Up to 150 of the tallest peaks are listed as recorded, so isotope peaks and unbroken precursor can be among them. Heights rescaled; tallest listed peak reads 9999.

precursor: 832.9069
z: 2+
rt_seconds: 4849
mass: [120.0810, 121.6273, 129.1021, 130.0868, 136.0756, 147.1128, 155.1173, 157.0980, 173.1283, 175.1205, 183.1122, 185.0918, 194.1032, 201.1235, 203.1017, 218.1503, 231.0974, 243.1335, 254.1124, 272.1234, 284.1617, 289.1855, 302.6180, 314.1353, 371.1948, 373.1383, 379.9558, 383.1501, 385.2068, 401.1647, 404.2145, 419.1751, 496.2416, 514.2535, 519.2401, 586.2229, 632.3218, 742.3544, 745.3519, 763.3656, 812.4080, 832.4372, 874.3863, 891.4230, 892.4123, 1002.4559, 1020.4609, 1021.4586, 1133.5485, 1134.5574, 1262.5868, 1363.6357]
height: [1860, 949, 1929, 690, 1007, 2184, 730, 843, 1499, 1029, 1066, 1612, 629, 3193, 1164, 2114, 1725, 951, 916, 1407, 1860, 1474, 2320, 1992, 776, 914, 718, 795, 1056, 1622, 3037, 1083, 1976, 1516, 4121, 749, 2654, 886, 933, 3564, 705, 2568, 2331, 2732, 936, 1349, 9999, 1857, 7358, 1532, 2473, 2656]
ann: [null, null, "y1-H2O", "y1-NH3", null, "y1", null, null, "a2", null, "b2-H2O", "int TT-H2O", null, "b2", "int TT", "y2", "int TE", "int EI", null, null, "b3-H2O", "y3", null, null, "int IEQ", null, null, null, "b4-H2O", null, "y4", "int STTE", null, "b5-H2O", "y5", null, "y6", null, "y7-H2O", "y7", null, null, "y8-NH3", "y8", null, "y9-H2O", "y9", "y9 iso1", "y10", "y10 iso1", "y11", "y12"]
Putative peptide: LSTTEIEQMIDDAAK
Confidence in the match: firm, 99%
Formula: C69H117N17O28S
Monoisotopic mass: 1663.7975 Da
Share of listed intensity explained: 74%
Bonds covered: 13 of 14
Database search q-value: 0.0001
Protein match: Endoplasmic reticulum chaperone BIP (ASPBRDRAFT_42852, A0A1L9UIM5)
Location: 515-529
Species: Aspergillus brasiliensis
Stretches of unproven order: L1-S2

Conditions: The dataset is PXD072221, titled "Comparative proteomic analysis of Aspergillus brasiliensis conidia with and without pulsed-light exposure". Material from Aspergillus brasiliensis CBS 101740 was analysed. Recorded for this sample: strain: CBS 101740; material: conidia; treatment: pulsed light; dose: 1.24 J/cm2. Digestion: trypsin. Spectra from Q Exactive HF.